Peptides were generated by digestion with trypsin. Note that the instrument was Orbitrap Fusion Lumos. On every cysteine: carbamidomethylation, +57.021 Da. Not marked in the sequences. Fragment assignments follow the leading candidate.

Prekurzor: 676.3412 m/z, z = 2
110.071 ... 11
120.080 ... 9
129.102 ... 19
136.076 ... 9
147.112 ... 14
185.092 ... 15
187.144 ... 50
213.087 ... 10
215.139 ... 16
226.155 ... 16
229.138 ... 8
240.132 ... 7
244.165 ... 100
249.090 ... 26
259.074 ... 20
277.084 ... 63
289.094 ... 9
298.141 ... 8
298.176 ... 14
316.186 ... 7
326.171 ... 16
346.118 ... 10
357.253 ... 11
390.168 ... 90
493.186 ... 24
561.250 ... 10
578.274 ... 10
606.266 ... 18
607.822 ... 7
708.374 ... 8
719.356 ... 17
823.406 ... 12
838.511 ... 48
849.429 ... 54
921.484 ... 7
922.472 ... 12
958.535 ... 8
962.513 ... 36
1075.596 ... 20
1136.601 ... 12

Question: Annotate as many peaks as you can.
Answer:
m/z 147.112: y(1)+ +K
m/z 244.165: y(2)+ +P
m/z 357.253: y(3)+ +I
m/z 849.429: y(7)+
m/z 962.513: y(8)+ +L
m/z 1075.596: y(9)+ +L
m/z 277.084: b(2)+ +M[Oxidation]E
m/z 390.168: b(3)+ +L
m/z 129.102: y(1)-H2O+
m/z 226.155: y(2)-H2O+
m/z 213.087: b(2)-CH4SO+
m/z 259.074: b(2)-H2O+
m/z 326.171: b(3)-CH4SO+
m/z 249.090: a(2)+
m/z 289.094: int CQ
m/z 346.118: int GCQ
m/z 493.186: int GCQF
m/z 120.080: Imm-F

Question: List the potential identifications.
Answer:
* M[Oxidation]ELLGCQFIPK - 0.99

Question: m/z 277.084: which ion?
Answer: The peak at m/z 277.084 is the ion b(2)+, which here means the first 2 residues (ME), charge 1+.